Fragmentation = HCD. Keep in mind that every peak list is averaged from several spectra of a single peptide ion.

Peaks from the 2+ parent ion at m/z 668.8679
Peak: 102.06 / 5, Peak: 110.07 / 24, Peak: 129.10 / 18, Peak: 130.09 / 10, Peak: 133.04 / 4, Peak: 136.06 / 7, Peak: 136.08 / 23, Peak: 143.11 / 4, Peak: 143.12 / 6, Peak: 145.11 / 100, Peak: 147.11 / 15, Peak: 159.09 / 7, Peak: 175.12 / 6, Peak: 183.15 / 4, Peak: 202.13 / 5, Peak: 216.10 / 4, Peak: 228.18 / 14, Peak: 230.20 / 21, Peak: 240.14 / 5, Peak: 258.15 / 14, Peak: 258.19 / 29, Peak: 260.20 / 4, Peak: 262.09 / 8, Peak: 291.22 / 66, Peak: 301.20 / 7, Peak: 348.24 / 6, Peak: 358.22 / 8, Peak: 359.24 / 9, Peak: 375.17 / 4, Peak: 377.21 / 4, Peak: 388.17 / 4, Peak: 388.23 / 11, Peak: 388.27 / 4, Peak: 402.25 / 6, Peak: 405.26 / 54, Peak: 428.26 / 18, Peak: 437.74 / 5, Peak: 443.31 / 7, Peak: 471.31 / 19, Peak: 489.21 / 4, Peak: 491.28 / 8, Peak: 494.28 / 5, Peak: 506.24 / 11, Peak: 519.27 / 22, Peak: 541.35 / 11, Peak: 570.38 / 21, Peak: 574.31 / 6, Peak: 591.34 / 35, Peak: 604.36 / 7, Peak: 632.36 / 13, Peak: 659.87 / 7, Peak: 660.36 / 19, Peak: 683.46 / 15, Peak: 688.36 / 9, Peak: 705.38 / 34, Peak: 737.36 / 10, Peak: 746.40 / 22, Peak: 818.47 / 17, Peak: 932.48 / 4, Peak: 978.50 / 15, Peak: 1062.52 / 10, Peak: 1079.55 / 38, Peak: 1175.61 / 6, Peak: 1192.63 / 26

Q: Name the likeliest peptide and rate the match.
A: [iTRAQ4plex]-ITC[Carbamidomethyl]LNWNK[iTRAQ4plex] 99%

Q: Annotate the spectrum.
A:
- C(cam) immonium, 133.04
- whole tag, 145.11
- W immonium, 159.09
- a1, 230.20
- b1, 258.19
- internal-TC[Carbamidomethyl], 262.09
- y1, 291.22
- b2, 359.24
- internal-TC[Carbamidomethyl]L, 375.17
- internal-C[Carbamidomethyl]LN, 388.17
- y2-NH3, 388.23
- y2, 405.26
- internal-TC[Carbamidomethyl]LN, 489.21
- a3, 491.28
- b3, 519.27
- y3-NH3, 574.31
- y3, 591.34
- a4, 604.36
- b4, 632.36
- precursor-H2O²⁺, 659.87
- precursor-NH3²⁺, 660.36
- y4-NH3, 688.36
- y4, 705.38
- b5, 746.40
- y5, 818.47
- b6, 932.48
- y6, 978.50
- y7-NH3, 1062.52
- y7, 1079.55

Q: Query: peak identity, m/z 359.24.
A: The annotation at m/z 359.24 is b2, which stands for the first 2 residues (IT), charge 1+.